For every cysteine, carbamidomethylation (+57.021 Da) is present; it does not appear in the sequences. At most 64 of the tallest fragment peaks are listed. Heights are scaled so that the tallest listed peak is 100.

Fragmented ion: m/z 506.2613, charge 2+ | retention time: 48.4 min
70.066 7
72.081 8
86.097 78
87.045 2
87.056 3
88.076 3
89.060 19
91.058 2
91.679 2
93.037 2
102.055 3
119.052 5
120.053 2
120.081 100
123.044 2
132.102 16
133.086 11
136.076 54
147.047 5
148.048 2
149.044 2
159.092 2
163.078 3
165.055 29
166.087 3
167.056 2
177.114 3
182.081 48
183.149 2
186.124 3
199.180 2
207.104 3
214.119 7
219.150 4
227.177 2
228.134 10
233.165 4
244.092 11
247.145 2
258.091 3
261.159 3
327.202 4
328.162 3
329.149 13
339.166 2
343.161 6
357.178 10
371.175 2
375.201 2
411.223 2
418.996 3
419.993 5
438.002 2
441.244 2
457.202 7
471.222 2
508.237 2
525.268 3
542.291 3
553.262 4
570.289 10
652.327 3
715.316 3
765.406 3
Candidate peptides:
1. INVNEIFY, secure, 98%
Modified residues: none
Molecular formula: C48H70N10O14
Calculated monoisotopic mass: 1010.5073 Da
Share of listed intensity explained: 70%
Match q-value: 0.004
Peptide ends: one end was not made by the enzyme
Residues the ladder does not order: I1-N2
Explained peaks: immonium V at 72.081 | immonium L/I at 86.097 | immonium N at 87.056 | immonium E at 102.055 | immonium F at 120.081 | immonium Y at 136.076 | y1 at 182.081 | int. NV-28 at 186.124 | int. NV at 214.119 | b2 at 228.134 | int. IF-28 at 233.165 | int. NE at 244.092 | int. IF at 261.159 | b3 at 327.202 | int. NVN at 328.162 | y2 at 329.149 | int. NEI-18 at 339.166 | int. VNE at 343.161 | int. NEI at 357.178 | b4 at 441.244 | int. NVNE at 457.202 | a5 at 542.291 | b5-17 at 553.262 | b5 at 570.289

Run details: Sample conditions: material: lung. Protease used: trypsin. Peptides were fragmented with HCD.